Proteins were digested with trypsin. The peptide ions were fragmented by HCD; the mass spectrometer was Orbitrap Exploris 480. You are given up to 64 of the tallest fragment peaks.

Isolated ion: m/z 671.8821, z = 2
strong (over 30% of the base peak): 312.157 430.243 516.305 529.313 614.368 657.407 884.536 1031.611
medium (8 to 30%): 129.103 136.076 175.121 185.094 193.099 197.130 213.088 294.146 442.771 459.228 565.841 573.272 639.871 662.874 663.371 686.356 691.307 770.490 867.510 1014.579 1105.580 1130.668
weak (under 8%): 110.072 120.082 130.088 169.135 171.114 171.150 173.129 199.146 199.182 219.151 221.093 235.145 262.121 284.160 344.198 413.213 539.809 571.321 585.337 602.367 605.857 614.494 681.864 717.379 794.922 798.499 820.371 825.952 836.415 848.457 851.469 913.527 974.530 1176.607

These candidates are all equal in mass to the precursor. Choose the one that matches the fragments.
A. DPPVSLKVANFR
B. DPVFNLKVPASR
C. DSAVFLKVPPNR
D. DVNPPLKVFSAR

Answer: B

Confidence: high
Fragment annotation: 614.37: y11²⁺, 430.24: y4, 884.54: y8, 657.41: y6, 1031.61: y9, 516.31: y9²⁺, 312.16: b3, 529.31: y5, 213.09: b2, 770.49: y7, 663.37: parent-NH3²⁺, 573.27: b5, 686.36: b6, 1014.58: y9-NH3, 662.87: parent-H2O²⁺, 459.23: b4, 175.12: y1, 565.84: y10²⁺, 867.51: y8-NH3, 294.15: b3-H2O, 185.09: a2, 197.13: int(PV), 442.77: y8²⁺, 1130.67: y10, 913.53: b8, 169.14: int(PV-CO), 120.08: Imm-F, 344.20: int(PVF), 605.86: y11-NH3²⁺, 284.16: a3, 413.21: y4-NH3, 262.12: int(FN)